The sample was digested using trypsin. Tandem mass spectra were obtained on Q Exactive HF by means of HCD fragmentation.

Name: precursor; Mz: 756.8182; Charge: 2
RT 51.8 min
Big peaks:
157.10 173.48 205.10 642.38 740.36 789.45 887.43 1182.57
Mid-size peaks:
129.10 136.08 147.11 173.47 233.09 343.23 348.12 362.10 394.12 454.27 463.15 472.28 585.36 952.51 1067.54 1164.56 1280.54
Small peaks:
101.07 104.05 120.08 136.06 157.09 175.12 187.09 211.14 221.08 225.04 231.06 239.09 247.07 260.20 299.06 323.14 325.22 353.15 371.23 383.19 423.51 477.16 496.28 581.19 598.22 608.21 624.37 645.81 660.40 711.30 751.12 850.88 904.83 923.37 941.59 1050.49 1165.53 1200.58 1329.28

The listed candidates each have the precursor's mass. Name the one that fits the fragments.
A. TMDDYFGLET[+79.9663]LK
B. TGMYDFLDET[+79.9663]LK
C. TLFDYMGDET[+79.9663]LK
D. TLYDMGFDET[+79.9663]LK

Pick A, TMDDYFGLET[+79.9663]LK.

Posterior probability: 99%
Annotation: 147.11 -> y1, 260.20 -> y2, 740.36 -> y6, 887.43 -> y7, 1050.49 -> y8, 1165.53 -> y9, 1280.54 -> y10, 233.09 -> b2, 348.12 -> b3, 463.15 -> b4, 129.10 -> y1-18, 343.23 -> y3-98, 472.28 -> y4-98, 585.36 -> y5-98, 642.38 -> y6-98, 789.45 -> y7-98, 952.51 -> y8-98, 1067.54 -> y9-98, 1182.57 -> y10-98, 608.21 -> b5-18, 205.10 -> a2, 231.06 -> internal DD, 247.07 -> internal MD, 362.10 -> internal MDD, 394.12 -> internal DDY, 104.05 -> immonium M, 120.08 -> immonium F, 136.08 -> immonium Y